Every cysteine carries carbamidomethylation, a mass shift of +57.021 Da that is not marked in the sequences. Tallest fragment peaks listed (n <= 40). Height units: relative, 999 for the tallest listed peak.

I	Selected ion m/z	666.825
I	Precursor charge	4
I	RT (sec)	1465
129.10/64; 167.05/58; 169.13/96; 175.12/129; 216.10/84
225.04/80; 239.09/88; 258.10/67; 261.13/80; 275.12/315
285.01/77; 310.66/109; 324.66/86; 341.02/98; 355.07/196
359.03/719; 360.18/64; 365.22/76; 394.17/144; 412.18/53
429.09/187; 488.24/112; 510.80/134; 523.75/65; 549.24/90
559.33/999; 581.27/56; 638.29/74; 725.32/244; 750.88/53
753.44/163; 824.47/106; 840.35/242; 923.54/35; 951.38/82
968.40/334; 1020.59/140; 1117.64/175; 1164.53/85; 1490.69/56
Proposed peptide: HHHHVAGAQAKPTQPVQDSGYQDR, 99%
Mods: none | Elemental formula: C113H170N40O36 | Matched intensity: 37% | Order taken from the database: G7-Q9, P12-Q14, P15-V16, Y21-D23
Labelled peaks:
- y1, 175.12
- y4, 581.27
- y5, 638.29
- y6, 725.32
- y7, 840.35
- y8, 968.40
- y10, 1164.53
- y13, 1490.69
- b2, 275.12
- b3, 412.18
- b4, 549.24
- b5^2+, 324.66
- b6^2+, 360.18
- b9^2+, 488.24
- b10^2+, 523.75
- b14^2+, 750.88
- y8-NH3, 951.38
- b3-H2O, 394.17
Probable second peptide in the scan: SQPPVAPKPQGAR, 2+, precursor 666.87. Ions: b2 216.10, y7 753.44, y8 824.47, y9 923.54, y10 1020.59, y11 1117.64

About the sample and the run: Proteins were subjected to digestion with trypsin. Acquisition was done on Orbitrap Fusion.